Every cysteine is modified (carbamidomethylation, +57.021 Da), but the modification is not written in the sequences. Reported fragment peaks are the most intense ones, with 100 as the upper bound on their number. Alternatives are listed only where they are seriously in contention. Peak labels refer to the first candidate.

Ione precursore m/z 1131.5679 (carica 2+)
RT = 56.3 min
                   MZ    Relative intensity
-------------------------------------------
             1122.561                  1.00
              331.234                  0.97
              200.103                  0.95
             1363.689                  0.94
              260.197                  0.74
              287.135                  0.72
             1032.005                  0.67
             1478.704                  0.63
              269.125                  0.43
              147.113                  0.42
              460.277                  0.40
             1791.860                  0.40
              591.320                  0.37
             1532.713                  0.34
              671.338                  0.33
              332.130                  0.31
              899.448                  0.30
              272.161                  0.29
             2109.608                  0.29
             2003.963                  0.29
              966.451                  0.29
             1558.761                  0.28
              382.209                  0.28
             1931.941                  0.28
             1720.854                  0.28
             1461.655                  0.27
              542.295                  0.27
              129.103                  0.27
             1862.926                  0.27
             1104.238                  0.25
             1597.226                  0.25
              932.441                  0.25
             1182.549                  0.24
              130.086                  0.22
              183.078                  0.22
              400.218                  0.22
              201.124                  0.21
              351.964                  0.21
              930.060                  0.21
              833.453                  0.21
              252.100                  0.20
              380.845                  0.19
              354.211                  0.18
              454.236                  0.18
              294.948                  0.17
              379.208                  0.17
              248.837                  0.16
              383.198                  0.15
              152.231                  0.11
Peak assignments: y1 = 147.113 | y2 = 260.197 | y3 = 331.234 | y4 = 460.277 | y5 = 591.320 | y7 = 833.453 | y12 = 1363.689 | y13 = 1478.704 | y15 = 1720.854 | y16 = 1791.860 | y17 = 1862.926 | y19++ = 1032.005 | b2 = 200.103 | b3 = 287.135 | b4 = 400.218 | b6 = 542.295 | b7 = 671.338 | b9 = 899.448 | b15 = 1558.761 | b18++ = 966.451 | y1-H2O = 129.103 | y1-NH3 = 130.086 | b2-NH3 = 183.078 | b3-H2O = 269.125 | b4-H2O = 382.209 | b4-NH3 = 383.198 | b5-NH3 = 454.236 | p-H2O++ = 1122.561 | int SL = 201.124 | int SLA = 272.161 | int MEA = 332.130
Likeliest peptide: AQSLAAEIDTASRDELMEALK [almost certain]
Modified residues: none
Elemental formula: C94H160N26O36S
Precursor error: +0.1 ppm
Bond coverage: 15 of 20
From protein: Rab11 family-interacting protein 4 (RAB11FIP4, Q86YS3)
Organism: Homo sapiens
Precursor neutral mass: 2261.121 Da
Residues the ladder does not order: A1-Q2, T10-D14

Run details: The sample under study is from Homo sapiens. Digest: trypsin. The fragments were produced by HCD.